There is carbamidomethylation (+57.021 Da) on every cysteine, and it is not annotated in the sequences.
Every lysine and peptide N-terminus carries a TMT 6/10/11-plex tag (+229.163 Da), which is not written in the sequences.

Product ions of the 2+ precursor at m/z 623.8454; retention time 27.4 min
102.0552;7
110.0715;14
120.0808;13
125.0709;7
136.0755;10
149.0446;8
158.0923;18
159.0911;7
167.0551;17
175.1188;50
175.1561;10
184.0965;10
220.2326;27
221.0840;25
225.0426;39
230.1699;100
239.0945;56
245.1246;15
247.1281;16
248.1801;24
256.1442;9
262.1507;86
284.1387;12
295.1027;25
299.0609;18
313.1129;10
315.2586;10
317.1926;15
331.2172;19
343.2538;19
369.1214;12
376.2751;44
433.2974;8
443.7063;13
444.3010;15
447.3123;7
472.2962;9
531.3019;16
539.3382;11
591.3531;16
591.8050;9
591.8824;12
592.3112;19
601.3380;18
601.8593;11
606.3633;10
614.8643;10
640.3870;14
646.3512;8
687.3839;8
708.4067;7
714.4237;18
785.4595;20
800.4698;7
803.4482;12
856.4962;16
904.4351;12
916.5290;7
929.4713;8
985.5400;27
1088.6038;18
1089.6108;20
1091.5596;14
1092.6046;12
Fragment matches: y1 +R at 175.1188, y2 +S at 262.1507, y6 at 646.3512, y8 +EE at 904.4351, b1 +L at 343.2538, b2 +E at 472.2962, b3 +E at 601.3380, b4 +I at 714.4237, b5 +A at 785.4595, b6 +A at 856.4962, b7 +E at 985.5400, y1-NH3 at 158.0923, y2-NH3 at 245.1246, a1 at 315.2586, a2 at 444.3010, imm E at 102.0552, whole tag at 230.1699
Peptide: LEEIAAESR (prob. 0.99)
Modified residues: only the fixed ones
Chemical formula: C50[13C]4H92N13[15N]O19
Calculated mass: 1245.6768 Da
Explained intensity: 39%
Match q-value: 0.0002
Measured neutral mass: 1245.676 Da
Residues whose order the peaks leave open: none

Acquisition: The biological material was derived from Oceanidesulfovibrio marinus. The sample: run type: fraction series; strain: CS1; material: cells. Digestion enzyme: trypsin. MS2 spectra: HCD, acquired on Q Exactive Plus.